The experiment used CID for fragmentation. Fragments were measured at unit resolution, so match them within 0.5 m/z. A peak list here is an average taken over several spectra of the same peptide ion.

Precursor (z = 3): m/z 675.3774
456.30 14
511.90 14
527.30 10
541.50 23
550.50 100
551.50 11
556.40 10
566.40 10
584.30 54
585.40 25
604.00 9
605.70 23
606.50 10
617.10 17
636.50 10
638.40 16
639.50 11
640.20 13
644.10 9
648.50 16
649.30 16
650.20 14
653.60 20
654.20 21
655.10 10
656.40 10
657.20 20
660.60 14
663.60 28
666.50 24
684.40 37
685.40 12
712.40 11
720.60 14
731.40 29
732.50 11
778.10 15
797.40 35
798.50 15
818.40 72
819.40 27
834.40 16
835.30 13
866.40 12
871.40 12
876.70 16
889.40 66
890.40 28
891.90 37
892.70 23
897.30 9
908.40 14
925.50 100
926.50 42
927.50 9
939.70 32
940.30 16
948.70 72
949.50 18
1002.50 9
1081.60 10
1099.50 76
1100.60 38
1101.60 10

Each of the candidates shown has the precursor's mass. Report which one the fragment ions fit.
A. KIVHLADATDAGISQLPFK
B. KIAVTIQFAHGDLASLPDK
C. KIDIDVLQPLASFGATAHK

The peptide is KIDIDVLQPLASFGATAHK (C). Matched ions (b and y): 7 for A, 4 for B and 22 for C.

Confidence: 99%
Assigned peaks:
- y4, 456.30
- y5, 527.30
- y6, 584.30
- y7, 731.40
- y8, 818.40
- y9, 889.40
- y10, 1002.50
- y11, 1099.50
- y11++, 550.50
- y14++, 720.60
- y15++, 778.10
- y16++, 834.40
- y17++, 891.90
- y18++, 948.70
- b6, 684.40
- b7, 797.40
- b8, 925.50
- b9++, 511.90
- b11++, 604.00
- b18++, 939.70
- a6, 656.40
- b6 M+1, 685.40
- y7 M+1, 732.50
- b7 M+1, 798.50
- y8 M+1, 819.40
- y9 M+1, 890.40
- b8 M+1, 926.50
- y11 M+1, 1100.60